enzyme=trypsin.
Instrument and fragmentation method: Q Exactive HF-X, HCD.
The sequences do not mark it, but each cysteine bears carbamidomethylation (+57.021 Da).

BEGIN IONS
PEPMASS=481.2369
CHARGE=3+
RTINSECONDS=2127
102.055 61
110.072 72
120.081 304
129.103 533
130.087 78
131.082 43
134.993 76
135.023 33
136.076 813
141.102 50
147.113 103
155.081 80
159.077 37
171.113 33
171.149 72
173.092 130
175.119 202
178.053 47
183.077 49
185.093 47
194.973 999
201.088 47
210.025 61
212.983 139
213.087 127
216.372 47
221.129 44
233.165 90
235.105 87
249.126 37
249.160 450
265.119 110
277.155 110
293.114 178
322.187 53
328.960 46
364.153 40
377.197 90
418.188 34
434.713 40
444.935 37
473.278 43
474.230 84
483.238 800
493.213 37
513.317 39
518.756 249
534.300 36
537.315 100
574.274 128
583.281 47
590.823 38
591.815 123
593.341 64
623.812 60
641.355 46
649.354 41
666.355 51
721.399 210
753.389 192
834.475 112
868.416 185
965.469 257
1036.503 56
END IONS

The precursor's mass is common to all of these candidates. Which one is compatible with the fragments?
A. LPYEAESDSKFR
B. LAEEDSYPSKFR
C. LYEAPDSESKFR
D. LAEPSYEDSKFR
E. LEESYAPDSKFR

The peptide is LYEAPDSESKFR (C).

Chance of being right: 99%
Annotation:
- 175.119: y1
- 322.187: y2
- 537.315: y4
- 666.355: y5
- 753.389: y6
- 377.197: y6++
- 868.416: y7
- 434.713: y7++
- 965.469: y8
- 483.238: y8++
- 1036.503: y9
- 518.756: y9++
- 583.281: y10++
- 277.155: b2
- 474.230: y8-H2O++
- 574.274: y10-H2O++
- 249.160: a2
- 173.092: int(EA-CO)
- 183.077: int(EA-H2O)
- 185.093: int(PD-CO)
- 201.088: int(EA)
- 213.087: int(PD)
- 265.119: int(YE-CO)
- 293.114: int(YE)
- 364.153: int(YEA)
- 102.055: imm(E)
- 120.081: imm(F)
- 136.076: imm(Y)